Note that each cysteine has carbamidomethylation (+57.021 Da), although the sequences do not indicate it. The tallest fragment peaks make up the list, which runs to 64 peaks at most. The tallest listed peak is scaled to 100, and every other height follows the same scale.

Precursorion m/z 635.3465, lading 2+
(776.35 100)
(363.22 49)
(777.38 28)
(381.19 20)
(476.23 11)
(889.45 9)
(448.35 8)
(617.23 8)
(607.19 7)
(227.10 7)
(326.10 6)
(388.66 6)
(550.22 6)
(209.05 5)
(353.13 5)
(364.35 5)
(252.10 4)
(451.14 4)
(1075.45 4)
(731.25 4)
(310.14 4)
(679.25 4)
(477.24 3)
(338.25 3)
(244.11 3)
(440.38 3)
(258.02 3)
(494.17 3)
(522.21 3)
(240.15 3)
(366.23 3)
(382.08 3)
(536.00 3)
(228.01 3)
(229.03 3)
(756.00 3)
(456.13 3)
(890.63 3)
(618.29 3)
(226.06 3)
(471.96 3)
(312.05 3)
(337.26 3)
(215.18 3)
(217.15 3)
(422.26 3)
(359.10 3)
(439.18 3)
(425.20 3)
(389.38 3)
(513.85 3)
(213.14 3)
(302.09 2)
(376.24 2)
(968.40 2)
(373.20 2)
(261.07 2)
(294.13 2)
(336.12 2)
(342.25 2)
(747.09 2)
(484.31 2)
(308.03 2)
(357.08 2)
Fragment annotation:
y(2) +YR	338.25
y(3) +L	451.14
y(4) +V	550.22
y(5) +E	679.25
y(6) +P	776.35
y(7) +I	889.45
b(2) +(pyro)-QP	209.05
b(4) +AT	381.19
b(5) +I	494.17
b(4)-H2O	363.22
b(5)-H2O	476.23
a(3)	252.10
a(4)	353.13
b(4)-H2O M+1	364.35
b(4) M+1	382.08
y(6) M+1	777.38
y(7) M+1	890.63
Peptide call: (pyro)-QPATIPEVLYR - 99%
Modified residues: cyclisation to pyroglutamate on the N-terminus; Molecular formula: C59H92N14O17; Calculated monoisotopic mass: 1268.6765 Da; Error: +1.5 ppm; Intensity explained: 62%; Bonds covered: 7 of 10; Source protein: Polyketide synthase PksJ (pksJ, P40806); Species: Bacillus subtilis; Measured neutral mass: 1268.678 Da

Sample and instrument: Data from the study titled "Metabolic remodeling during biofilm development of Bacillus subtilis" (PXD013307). Sample source (organism): Bacillus subtilis subsp. subtilis NCIB 3610 = ATCC 6051 = DSM 10. Recorded for this sample: strain: NCIB 3610; material: pellicle biofilm cells; time: 32 h. Proteins were subjected to digestion with trypsin. Fragmented using HCD. Fragment masses are of low resolution, good to about 0.5 m/z.